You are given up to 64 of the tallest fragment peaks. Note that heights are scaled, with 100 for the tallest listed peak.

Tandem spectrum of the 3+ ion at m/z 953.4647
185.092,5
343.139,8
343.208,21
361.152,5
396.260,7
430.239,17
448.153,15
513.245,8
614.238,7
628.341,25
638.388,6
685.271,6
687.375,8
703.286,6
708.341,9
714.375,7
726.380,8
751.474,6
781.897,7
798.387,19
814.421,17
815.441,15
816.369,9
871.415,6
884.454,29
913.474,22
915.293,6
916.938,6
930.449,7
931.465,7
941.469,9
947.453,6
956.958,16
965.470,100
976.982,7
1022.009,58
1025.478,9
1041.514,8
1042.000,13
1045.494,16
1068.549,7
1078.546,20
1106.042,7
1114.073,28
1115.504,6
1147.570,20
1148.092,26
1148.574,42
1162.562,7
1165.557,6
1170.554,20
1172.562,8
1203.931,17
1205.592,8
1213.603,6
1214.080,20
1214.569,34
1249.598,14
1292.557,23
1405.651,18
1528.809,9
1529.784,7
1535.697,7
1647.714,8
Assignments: y3 (343.21), y4 (430.24), y7 (687.38), y8 (815.44), y9 (930.45), y10 (1045.49), y12 (1292.56), y13 (1405.65), y17(2+) (916.94), y18(2+) (965.47), y19(2+) (1022.01), y20(2+) (1078.55), y21(2+) (1114.07), y23(2+) (1213.60), b7 (703.29), b8 (816.37), y11-17 (1115.50), y18-17(2+) (956.96), b6-18 (614.24), b7-18 (685.27), b24-18(2+) (1249.60), parent-18(3+) (947.45), internal SP (185.09), internal LC(cam)S (361.15), internal LPGK (396.26), internal PGKLEL (638.39)
Top hit: TSEDQAAILPGKLELC(cam)SDDQGSLSPAR [99%]
Mods: carbamidomethylation on C16
Chemical formula: C118H196N34O46S
Monoisotopic mass: 2857.3764 Da
Precursor mass error: -1.4 ppm
Explained intensity: 47%
Bonds covered: 14 of 26
Organism: Homo sapiens

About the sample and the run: The sample is from Homo sapiens. The sample: run type: fraction series; material: cell lysate tryptic digest; method: 2D SCX-RP UHPLC-MS/MS, long gradients; fraction: SCX 50 mM salt step. The digest was prepared with trypsin. Peptide fragmentation: HCD.